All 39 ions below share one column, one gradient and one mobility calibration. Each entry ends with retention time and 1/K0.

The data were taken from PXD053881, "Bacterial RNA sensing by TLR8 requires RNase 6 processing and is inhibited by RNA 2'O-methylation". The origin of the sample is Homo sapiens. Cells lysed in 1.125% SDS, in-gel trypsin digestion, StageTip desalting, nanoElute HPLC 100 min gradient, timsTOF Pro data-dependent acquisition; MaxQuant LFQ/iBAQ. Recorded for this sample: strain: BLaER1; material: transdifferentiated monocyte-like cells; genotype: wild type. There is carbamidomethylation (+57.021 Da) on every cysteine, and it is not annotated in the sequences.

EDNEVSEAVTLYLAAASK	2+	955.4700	87.3	1.132
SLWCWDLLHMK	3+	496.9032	83.0	0.777
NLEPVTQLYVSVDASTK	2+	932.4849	75.4	1.174
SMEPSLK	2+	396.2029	15.5	0.749
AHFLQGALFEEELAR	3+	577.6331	70.5	0.832
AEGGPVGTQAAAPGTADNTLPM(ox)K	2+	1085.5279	43.9	1.181
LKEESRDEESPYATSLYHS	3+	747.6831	30.0	0.916
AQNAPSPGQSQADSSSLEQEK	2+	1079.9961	20.1	1.185
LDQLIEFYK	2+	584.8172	67.4	0.911
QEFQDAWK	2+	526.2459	33.6	0.851
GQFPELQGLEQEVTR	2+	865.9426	76.5	1.076
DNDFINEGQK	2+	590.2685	23.7	0.898
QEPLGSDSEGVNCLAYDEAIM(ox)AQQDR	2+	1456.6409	69.7	1.353
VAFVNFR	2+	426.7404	47.8	0.802
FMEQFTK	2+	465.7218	34.9	0.813
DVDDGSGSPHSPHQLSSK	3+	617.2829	8.7	0.831
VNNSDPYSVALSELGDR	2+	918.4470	73.2	1.111
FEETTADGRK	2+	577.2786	6.5	0.908
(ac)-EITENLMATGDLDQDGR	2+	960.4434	70.9	1.124
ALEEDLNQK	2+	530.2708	17.0	0.866
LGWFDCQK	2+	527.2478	50.7	0.833
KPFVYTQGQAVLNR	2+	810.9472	38.4	1.063
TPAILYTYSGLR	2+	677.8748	65.7	0.979
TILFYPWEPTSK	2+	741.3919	79.8	0.993
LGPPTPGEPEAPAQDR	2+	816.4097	34.4	1.023
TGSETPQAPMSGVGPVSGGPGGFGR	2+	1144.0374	59.4	1.211
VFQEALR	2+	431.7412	23.2	0.769
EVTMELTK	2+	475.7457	43.8	0.810
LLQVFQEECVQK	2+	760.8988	56.6	1.008
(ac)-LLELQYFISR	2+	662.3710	92.6	0.964
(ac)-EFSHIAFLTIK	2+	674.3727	81.3	0.982
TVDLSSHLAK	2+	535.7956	20.2	0.890
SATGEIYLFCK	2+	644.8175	59.2	0.931
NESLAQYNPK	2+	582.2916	20.2	0.913
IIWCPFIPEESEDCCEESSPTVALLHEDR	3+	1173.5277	85.3	1.073
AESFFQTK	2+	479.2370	28.8	0.814
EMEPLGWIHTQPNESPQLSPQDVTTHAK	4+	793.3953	69.8	1.044
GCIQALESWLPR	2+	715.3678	82.5	0.966
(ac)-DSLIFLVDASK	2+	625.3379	86.8	0.933